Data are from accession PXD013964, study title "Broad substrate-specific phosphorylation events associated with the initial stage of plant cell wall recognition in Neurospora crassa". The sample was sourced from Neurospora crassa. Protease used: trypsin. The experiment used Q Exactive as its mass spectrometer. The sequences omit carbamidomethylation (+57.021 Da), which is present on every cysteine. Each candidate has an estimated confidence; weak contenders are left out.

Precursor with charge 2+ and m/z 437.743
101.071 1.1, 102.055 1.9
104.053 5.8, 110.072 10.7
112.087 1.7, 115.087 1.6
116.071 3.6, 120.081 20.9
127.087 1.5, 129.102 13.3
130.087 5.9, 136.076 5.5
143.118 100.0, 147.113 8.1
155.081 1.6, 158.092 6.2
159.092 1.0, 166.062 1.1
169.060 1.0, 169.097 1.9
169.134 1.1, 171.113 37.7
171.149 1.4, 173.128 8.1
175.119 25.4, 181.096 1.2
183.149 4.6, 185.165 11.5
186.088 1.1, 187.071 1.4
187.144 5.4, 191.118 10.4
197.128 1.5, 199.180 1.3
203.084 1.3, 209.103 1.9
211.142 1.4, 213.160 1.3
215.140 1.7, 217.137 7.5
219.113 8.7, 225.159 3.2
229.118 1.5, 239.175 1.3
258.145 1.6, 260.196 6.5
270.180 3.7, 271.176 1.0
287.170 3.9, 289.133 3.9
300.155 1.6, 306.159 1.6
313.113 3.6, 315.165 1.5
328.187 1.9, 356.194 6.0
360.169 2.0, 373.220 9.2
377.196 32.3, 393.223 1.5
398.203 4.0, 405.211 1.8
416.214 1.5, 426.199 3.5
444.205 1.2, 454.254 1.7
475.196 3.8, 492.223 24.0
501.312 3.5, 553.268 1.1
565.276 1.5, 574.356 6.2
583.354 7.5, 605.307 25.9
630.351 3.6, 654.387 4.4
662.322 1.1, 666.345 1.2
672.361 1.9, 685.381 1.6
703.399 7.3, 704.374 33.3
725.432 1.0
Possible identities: {"AVVLDAMR": 0.99}
Elemental formula: C37H67N11O11S
Theoretical neutral mass: 873.4742 Da
Intensity explained: 59%
Bond coverage: 6 of 7
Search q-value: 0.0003
Protein: DNA-directed RNA polymerases I and III subunit RPAC1 (NCU02533, Q7SHT0)
Position in protein: 306-313
Species: Neurospora crassa
Residues the ladder does not order: A1-V2
Peaks accounted for: 104.05 imm. M, 112.09 imm. R-NH3, 143.12 a2, 158.09 y1-NH3, 171.11 b2, 175.12 y1, 185.17 int. VL-CO, 187.07 int. DA, 203.08 int. AM, 213.16 int. VL, 229.12 int. LD, 270.18 b3, 289.13 y2-NH3, 300.16 int. LDA, 306.16 y2, 328.19 int. VLD, 360.17 y3-NH3, 377.20 y3, 393.22 y7-H2O²⁺, 475.20 y4-NH3, 492.22 y4, 605.31 y5, 704.37 y6